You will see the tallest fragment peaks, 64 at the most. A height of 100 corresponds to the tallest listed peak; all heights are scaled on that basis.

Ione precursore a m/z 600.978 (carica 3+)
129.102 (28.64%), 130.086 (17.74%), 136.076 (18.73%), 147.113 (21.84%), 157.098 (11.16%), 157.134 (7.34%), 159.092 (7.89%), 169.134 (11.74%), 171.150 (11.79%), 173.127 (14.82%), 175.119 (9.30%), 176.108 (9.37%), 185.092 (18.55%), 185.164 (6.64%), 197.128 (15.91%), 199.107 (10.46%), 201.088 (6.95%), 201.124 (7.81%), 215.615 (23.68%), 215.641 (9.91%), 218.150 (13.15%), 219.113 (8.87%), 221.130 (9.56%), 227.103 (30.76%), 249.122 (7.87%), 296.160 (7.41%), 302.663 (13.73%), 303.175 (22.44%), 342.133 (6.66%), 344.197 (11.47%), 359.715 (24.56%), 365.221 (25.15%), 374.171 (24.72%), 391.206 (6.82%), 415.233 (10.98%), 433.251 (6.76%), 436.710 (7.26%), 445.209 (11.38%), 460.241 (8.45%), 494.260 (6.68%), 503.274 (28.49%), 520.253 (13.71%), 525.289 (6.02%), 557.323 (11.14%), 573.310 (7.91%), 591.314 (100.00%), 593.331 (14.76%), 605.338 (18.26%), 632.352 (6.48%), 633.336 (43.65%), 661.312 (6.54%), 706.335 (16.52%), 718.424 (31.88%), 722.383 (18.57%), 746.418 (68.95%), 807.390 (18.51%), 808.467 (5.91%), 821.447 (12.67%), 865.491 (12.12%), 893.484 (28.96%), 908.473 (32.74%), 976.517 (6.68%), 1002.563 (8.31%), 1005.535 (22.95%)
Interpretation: AYRELLFTTDPEFAK (confidence 99%)
Elemental formula: C84H125N19O25
Calculated monoisotopic mass: 1799.9094 Da
Share of listed intensity explained: 51%
Bond coverage: 12 of 14
Observed mass: 1799.912 Da
Peak identities: y1+ 147.11 | y2+ 218.15 | y3+ 365.22 | y4+ 494.26 | y5+ 591.31 | y5++ 296.16 | y6+ 706.34 | y7+ 807.39 | b3+ 391.21 | b4+ 520.25 | b5+ 633.34 | b6+ 746.42 | b7+ 893.48 | y1-H2O+ 129.10 | y1-NH3+ 130.09 | y2-NH3+ 201.12 | b8-H2O+ 976.52 | a5+ 605.34 | a6+ 718.42 | a7+ 865.49 | internal-PEF 374.17 | internal-PEFA 445.21 | imm(Y) 136.08

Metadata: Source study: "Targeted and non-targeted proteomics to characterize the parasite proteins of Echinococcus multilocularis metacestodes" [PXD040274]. The origin of the sample is Echinococcus multilocularis. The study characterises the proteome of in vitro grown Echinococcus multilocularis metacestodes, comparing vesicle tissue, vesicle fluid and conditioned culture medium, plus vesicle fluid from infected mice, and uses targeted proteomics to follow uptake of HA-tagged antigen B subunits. Conditions of this sample: material: metacestode vesicle tissue; method: nanoLC C18, Q Exactive, data-dependent label-free. The enzyme used for digestion was trypsin. The experiment used HCD for fragmentation.